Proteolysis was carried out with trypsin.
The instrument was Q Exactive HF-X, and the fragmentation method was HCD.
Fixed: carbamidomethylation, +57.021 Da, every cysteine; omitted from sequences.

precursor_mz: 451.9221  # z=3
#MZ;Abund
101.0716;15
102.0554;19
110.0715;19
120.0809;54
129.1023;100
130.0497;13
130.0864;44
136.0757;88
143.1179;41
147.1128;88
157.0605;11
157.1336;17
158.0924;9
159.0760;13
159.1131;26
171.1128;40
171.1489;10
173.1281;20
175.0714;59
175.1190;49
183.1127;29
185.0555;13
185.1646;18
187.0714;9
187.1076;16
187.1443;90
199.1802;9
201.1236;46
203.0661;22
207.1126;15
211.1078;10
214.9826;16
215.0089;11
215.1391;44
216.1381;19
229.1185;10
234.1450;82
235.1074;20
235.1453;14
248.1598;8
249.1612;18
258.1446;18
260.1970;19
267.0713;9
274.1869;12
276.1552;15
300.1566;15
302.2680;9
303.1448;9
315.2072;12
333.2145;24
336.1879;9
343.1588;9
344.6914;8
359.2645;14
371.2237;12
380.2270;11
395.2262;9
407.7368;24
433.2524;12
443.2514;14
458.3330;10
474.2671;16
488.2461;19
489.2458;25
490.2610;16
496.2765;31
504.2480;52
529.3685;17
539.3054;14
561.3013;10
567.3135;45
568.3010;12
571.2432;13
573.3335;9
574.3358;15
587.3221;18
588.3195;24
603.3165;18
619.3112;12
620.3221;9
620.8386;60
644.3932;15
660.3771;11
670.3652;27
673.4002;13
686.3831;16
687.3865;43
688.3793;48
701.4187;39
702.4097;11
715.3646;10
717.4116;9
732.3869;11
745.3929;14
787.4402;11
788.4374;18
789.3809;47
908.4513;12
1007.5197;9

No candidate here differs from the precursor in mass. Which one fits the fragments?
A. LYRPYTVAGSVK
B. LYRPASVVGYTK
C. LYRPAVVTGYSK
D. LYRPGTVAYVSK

(D)
b and y ions matched: 5 for A, 9 for B, 5 for C and 12 for D.

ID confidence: 99%
Peaks accounted for:
129.1023,y1-H2O
147.1128,y1
136.0757,imm. Y
234.1450,y2
620.8386,y11^2
688.3793,b6
567.3135,y5
130.0864,y1-NH3
496.2765,y4
670.3652,b6-H2O
333.2145,y3
216.1381,y2-H2O
258.1446,int GTV
587.3221,b5
249.1612,a2
539.3054,y10^2
433.2524,b3
315.2072,y3-H2O
787.4402,b7
344.6914,b6^2